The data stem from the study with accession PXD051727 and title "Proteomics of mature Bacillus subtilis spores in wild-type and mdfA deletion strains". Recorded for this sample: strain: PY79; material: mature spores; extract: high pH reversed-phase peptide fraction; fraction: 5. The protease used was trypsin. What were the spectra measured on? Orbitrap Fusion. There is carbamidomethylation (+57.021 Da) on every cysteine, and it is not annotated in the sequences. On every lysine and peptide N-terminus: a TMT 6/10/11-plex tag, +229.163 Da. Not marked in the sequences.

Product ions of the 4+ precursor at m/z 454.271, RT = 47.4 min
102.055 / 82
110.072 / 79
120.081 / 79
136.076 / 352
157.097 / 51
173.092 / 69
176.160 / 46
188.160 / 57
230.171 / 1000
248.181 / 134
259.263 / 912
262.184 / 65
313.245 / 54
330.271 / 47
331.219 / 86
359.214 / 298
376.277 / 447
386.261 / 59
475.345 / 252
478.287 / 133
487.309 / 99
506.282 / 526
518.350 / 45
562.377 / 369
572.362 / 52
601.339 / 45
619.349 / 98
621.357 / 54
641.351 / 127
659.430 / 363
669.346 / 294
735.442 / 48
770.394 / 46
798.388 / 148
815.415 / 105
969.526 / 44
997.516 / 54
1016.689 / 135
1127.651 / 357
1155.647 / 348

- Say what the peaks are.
  y1 at 376.277, y2 at 475.345, y3 at 562.377, y4 at 659.430, y5 at 1016.689, b1 at 359.214, b2 at 506.282, b3 at 669.346, b4 at 798.388, b5 at 1155.647, a1 at 331.219, a2 at 478.287, a3 at 641.351, a4 at 770.394, a5 at 1127.651, int EK at 487.309, imm. E at 102.055, imm. F at 120.081, imm. Y at 136.076, cleaved tag at 230.171

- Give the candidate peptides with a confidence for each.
  EFYEKPSVK (0.99)

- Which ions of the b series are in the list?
  b1, b2, b3, b4 and b5.

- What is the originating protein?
  Small ribosomal subunit protein bS21 (rpsU, P21478), residues 36 to 44.